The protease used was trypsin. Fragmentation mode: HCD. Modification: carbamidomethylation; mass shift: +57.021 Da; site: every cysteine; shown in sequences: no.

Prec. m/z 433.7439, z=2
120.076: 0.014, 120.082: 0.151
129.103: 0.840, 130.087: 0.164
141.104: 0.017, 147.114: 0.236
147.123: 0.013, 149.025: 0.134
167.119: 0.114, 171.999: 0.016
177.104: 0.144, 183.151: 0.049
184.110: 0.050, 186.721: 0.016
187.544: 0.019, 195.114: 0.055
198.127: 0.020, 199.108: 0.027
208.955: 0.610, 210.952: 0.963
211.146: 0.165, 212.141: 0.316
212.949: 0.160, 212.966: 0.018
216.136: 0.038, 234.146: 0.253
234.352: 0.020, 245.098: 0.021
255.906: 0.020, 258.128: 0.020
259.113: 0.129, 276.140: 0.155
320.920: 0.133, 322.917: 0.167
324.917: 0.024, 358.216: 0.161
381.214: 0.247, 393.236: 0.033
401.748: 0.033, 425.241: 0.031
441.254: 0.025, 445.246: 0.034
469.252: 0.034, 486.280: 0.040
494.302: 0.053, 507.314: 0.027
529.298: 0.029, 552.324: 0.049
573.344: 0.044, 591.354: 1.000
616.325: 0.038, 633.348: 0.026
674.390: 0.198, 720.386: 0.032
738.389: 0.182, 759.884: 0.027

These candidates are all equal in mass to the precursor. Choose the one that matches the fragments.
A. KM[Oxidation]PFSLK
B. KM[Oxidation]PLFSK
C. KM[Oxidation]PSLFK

Final answer: B, KM[Oxidation]PLFSK.

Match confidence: 0.99
Peak labels: 120.082 is Imm-F; 129.103 is y1-H2O; 130.087 is y1-NH3; 147.114 is y1; 212.141 is b2-CH4SO; 216.136 is y2-H2O; 234.146 is y2; 258.128 is b2-H2O; 259.113 is b2-NH3; 276.140 is b2; 358.216 is internal-PLF; 381.214 is y3; 401.748 is parent-CH4SO²⁺; 445.246 is internal-PLFS; 469.252 is b4-NH3; 486.280 is b4; 494.302 is y4; 573.344 is y5-H2O; 591.354 is y5; 616.325 is b5-NH3; 633.348 is b5; 674.390 is y6-CH4SO; 720.386 is b6; 738.389 is y6